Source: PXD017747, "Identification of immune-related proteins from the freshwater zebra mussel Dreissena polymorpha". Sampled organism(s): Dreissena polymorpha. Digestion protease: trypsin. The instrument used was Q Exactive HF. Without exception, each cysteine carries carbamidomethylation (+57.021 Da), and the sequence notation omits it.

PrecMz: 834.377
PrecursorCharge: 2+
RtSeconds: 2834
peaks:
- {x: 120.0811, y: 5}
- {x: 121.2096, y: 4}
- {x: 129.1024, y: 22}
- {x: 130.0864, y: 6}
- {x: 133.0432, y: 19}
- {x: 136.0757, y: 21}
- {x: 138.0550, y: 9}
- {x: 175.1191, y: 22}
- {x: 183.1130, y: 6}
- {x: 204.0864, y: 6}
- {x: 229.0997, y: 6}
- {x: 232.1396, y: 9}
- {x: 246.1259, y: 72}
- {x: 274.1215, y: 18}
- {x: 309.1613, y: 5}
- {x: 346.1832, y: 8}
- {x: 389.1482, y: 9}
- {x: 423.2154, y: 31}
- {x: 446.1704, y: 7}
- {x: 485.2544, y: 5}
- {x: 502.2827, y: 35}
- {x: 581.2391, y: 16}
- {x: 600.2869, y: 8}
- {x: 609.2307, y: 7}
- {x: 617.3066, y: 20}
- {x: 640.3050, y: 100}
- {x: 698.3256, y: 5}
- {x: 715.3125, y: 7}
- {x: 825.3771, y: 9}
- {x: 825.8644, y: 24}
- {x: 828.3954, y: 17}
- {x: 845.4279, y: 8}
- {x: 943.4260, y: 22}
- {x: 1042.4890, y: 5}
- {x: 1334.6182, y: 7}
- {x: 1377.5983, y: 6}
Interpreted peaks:
a1 133.0432
imm Y 136.0757
y1 175.1191
y2 232.1396
a2 246.1259
b2 274.1215
b3 389.1482
y7^2 423.2154
b4 446.1704
y4-NH3 485.2544
y4 502.2827
a5 581.2391
y5-NH3 600.2869
b5 609.2307
y5 617.3066
y11^2 640.3050
y6-NH3 715.3125
prec-H2O^2 825.3771
prec-NH3^2 825.8644
y7-NH3 828.3954
y7 845.4279
y8-NH3 943.4260
y9-NH3 1042.4890
y12-NH3 1377.5983
Sequences that fit:
  CIDGYVDLDDNRGR - 99%
Modified residues: only the fixed ones
Matched intensity: 85%
Backbone bonds with an ion: 9 of 13
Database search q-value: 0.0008